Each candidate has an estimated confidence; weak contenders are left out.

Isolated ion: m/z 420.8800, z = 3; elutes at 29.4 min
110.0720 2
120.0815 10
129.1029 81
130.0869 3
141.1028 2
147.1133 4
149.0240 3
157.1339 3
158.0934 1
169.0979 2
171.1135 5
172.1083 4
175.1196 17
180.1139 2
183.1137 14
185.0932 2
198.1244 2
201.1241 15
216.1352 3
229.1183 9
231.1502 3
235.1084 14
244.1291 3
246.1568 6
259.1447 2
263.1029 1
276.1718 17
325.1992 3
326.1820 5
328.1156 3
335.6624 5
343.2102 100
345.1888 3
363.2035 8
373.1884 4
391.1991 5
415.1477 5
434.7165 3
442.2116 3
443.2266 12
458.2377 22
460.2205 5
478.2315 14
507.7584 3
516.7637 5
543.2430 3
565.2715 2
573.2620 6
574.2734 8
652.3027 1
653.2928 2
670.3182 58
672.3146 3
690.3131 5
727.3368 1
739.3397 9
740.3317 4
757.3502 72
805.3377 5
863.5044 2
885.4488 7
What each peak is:
imm. F: 120.0815
int. PA-CO: 141.1028
y1-NH3: 158.0934
int. PA: 169.0979
y3++: 172.1083
y1: 175.1196
int. SP: 185.0932
int. KS-H2O: 198.1244
a2: 201.1241
int. KS: 216.1352
b2: 229.1183
int. DF-CO: 235.1084
b4-NH3++: 244.1291
y2: 246.1568
int. DF: 263.1029
int. FK: 276.1718
y3-H2O: 325.1992
y3-NH3: 326.1820
int. PDD: 328.1156
y6++: 335.6624
y3: 343.2102
int. FKS: 363.2035
int. DFK: 391.1991
int. SPDD: 415.1477
y8-NH3++: 434.7165
y8++: 443.2266
y4: 458.2377
int. DFKS: 478.2315
y9-H2O++: 507.7584
y9++: 516.7637
y10-H2O++: 565.2715
y5: 573.2620
y10++: 574.2734
y6-H2O: 652.3027
y6-NH3: 653.2928
y6: 670.3182
y7-H2O: 739.3397
y7: 757.3502
y8: 885.4488
Candidate: LDFKSPDDPAR [very high]
Precursor error: +2.8 ppm
Bond coverage: 10 of 10
Protein: Beta-enolase (ENO3, P13929)
Protein positions: 259-269
Residues whose order the peaks leave open: none

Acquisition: The sample comes from Homo sapiens. Fragmentation was carried out by HCD.